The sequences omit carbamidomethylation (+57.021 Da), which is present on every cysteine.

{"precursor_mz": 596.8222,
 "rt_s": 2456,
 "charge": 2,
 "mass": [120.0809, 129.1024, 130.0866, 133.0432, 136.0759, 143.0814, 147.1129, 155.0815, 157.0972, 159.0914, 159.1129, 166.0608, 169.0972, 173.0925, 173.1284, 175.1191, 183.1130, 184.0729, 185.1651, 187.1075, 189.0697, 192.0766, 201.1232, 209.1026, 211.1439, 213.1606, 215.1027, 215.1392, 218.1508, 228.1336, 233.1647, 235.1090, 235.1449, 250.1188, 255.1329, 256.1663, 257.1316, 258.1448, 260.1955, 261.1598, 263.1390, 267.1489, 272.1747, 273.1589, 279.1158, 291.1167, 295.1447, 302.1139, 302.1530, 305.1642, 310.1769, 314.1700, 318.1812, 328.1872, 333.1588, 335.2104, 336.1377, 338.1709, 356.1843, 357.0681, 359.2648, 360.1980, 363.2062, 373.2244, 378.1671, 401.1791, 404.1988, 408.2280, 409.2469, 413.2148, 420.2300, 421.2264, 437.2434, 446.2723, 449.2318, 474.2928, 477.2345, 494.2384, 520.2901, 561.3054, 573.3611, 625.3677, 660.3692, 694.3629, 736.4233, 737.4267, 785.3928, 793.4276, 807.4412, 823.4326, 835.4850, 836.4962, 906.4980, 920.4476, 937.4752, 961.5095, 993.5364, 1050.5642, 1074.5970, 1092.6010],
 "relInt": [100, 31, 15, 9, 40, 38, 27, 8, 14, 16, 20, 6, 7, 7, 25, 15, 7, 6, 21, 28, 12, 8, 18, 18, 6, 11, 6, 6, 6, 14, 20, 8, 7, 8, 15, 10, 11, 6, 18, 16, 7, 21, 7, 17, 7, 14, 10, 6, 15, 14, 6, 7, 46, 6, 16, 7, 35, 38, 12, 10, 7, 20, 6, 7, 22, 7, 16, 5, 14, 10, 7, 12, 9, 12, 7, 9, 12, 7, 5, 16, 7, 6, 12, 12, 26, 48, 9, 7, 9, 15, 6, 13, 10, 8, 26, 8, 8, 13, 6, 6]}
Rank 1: (carb)-VLNYVDWIK
How sure: probable
Competing matches: nothing close
Formula: C57H85N13O15
Mass error: +0.9 ppm
Intensity explained: 21%
Protein: Complement C1r subcomponent (C1R, P00736)
Observed mass: 1191.630 Da
Stretches of unproven order: none
Matched peaks: y1 (147.11), y2 (260.20), y3 (446.27), y4 (561.31), y5 (660.37), y6 (823.43), y7 (937.48), y8 (1050.56), b1 (143.08), b2 (256.17), y1-H2O (129.10), y1-NH3 (130.09), y7-NH3 (920.45), imm(Y) (136.08), imm(W) (159.09)

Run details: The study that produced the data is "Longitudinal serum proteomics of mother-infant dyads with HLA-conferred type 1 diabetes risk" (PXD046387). Origin (species): Homo sapiens. Serum proteomes were profiled longitudinally in mother-infant dyads with HLA-conferred type 1 diabetes susceptibility, where infants were weaned to extensively hydrolyzed or regular infant formula. Maternal samples were taken in pregnancy, at delivery and postpartum, and infant samples from cord blood onward, to study feeding effects, dyad correlations and perinatal and age-related changes. Serum diluted in 8 M urea, reduced (DTT), alkylated (IAA), trypsin digested, SepPak desalted; 500 ng on EASY-nLC 1200 with 40 cm C18 column, Q Exactive HF, data-dependent top-15 HCD. Experimental condition: material: serum; clinical group: HLA-conferred type 1 diabetes risk; time: time of delivery. enzyme=trypsin. MS/MS on Q Exactive HF, fragmentation by HCD.